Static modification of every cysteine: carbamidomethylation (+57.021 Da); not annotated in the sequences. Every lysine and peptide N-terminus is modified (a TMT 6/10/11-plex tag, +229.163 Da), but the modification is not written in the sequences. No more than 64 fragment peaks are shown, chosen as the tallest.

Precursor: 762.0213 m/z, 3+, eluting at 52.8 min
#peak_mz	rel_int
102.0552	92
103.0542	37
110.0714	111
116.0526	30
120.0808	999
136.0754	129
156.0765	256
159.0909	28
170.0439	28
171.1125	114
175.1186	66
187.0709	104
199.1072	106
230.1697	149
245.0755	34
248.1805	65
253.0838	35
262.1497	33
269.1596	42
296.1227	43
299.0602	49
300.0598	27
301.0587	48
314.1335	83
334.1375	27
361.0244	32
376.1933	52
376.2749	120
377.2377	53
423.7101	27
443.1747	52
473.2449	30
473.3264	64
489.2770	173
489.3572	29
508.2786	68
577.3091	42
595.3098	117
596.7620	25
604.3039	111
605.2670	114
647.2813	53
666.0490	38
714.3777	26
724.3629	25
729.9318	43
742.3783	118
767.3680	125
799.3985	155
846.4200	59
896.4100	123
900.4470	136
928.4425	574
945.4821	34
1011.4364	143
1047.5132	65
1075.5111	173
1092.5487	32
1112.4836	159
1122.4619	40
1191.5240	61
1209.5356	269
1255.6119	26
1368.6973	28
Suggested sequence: FMSFGEFPTDEYDLNSR (99%)
Modified residues: only the fixed ones
Theoretical neutral mass: 2283.0357 Da
Mass error: +2.8 ppm
Explained intensity: 77%
Bonds covered: 16 of 16
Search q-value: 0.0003
Source protein: Periplasmic [NiFe] hydrogenase large subunit (DQK91_07035, A0A6P1ZIP9)
Specificity: one end was not made by the enzyme
Peaks accounted for: {"120.0808": "immonium F", "928.4425": "b6", "1209.5356": "y10", "489.2770": "y4", "1075.5111": "b7", "1112.4836": "y9", "799.3985": "b5", "230.1697": "intact tag", "1011.4364": "y8", "900.4470": "a6", "136.0754": "immonium Y", "767.3680": "y6", "896.4100": "y7", "742.3783": "b4", "595.3098": "b3", "171.1125": "int. PT-CO", "605.2670": "y10++", "604.3039": "y5", "199.1072": "int. PT", "187.0709": "int. GE", "102.0552": "immonium E", "314.1335": "int. PTD", "508.2786": "b2", "175.1186": "y1", "1047.5132": "a7", "1191.5240": "y10-H2O", "377.2377": "b1", "376.1933": "y3", "443.1747": "int. PTDE", "296.1227": "int. PTD-H2O", "245.0755": "int. DE", "262.1497": "y2", "334.1375": "int. FGE", "596.7620": "y10-NH3++", "724.3629": "b4-H2O"}

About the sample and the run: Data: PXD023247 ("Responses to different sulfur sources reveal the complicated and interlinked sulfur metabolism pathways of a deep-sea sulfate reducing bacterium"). Taxonomy: Oceanidesulfovibrio marinus. Experimental condition: run type: fraction series; strain: CS1; material: cells. The protein sample was treated with trypsin for digestion. Note that the data were acquired on Q Exactive Plus with HCD fragmentation.